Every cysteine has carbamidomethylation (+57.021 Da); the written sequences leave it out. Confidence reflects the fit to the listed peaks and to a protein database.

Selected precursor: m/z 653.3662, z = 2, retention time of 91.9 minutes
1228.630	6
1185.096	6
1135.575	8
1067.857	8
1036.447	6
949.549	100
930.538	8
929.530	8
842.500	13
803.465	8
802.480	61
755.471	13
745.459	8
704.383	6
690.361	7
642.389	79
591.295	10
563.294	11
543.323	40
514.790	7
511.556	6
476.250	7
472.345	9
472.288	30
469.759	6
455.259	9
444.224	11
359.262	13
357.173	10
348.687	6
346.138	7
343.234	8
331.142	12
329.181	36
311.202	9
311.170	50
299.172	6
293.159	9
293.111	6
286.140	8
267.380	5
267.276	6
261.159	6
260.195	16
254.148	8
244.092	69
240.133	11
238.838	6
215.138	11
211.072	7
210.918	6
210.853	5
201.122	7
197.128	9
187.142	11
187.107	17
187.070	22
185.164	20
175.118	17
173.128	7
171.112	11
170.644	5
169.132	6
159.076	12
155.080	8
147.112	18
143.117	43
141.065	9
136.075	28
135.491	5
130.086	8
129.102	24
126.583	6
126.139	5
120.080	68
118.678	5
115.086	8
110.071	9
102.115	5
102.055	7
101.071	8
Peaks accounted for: 147.112 is y1+, 260.195 is y2+, 359.262 is y3+, 472.345 is y4+, 745.459 is y6+, 802.480 is y7+, 949.549 is y8+, 187.070 is b2+, 244.092 is b3+, 357.173 is b4+, 129.102 is y1-H2O+, 130.086 is y1-NH3+, 159.076 is a2+, 329.181 is a4+, 286.140 is int DGI, 331.142 is int GCI, 444.224 is int GCIL, 120.080 is imm. F
Possible identities:
1) ADGIFGCILVLK: 0.99
PTMs: only the fixed ones
Error: +1.2 ppm
Intensity explained: 41%
Cleavages seen: 9 of 11
Species: Marchantia polymorpha
Order not fixed by the main ion series: A1-D2, C7-I8

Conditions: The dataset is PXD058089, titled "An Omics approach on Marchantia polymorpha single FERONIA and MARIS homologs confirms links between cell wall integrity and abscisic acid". Sample: Marchantia polymorpha. The sample: run type: fraction series; material: thallus with rhizoids; pooled conditions: Tak-1, Tak-2, Mpfer-1, Mpmri-1; extract: strong cation exchange fractionation; fraction: SCX fraction 8. Protease: trypsin. Precursors were fragmented using HCD; instrument: Q Exactive Plus.